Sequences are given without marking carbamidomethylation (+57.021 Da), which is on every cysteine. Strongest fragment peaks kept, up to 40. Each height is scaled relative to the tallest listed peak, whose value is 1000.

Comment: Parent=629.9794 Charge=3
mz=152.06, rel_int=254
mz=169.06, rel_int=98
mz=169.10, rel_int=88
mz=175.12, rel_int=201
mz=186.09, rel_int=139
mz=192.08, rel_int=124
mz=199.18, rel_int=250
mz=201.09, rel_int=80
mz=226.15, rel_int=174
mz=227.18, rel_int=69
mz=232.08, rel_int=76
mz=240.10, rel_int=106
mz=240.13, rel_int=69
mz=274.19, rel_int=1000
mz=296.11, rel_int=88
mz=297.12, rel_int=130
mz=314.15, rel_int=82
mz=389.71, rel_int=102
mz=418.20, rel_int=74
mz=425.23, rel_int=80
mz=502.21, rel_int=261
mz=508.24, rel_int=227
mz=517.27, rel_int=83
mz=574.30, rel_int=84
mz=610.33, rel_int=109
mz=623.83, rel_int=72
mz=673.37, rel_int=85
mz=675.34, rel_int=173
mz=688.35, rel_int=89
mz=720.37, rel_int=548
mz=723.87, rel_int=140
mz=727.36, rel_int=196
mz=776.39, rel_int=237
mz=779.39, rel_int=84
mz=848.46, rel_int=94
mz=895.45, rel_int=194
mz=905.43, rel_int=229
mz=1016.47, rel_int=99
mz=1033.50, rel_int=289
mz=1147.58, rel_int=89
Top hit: ANQQAEVNGQKPYADVR (prob. 99%)
Elemental formula: C79H126N26O28
Explained intensity: 48%
Bond coverage: 11 of 16
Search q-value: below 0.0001
Protein's organism: Ruegeria pomeroyi
Precursor neutral mass: 1886.916 Da
Order not shown by the fragments: A1-N2, G9-Q10, P12-D15
Assignments:
175.12: y1
274.19: y2
720.37: y6
848.46: y7
517.27: y9 2+
1147.58: y10
574.30: y10 2+
623.83: y11 2+
688.35: y12 2+
723.87: y13 2+
186.09: b2
314.15: b3
779.39: y14-NH3 2+
169.06: b2-NH3
297.12: b3-NH3
201.09: int AE
226.15: int KP
Likely also present: LIQETGTVQDR [z=2] - b2 227.18, y3 418.20, y6 675.34, y7 776.39, y8 905.43

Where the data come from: Species listed for the study: Alteromonas macleodii and Ruegeria pomeroyi DSS-3. Protein extracts, tryptic digest; trap and C18 Reprosil-Gold nanoLC column, 190 min formic acid/acetonitrile gradient; Orbitrap Fusion, orbitrap MS1 at 240000 resolution, data-dependent ion-trap MS/MS, label-free. Sample conditions: strain: DSS-3; material: cells; medium: glucose + acetate. Proteins were digested with trypsin. Which instrument? Orbitrap Fusion.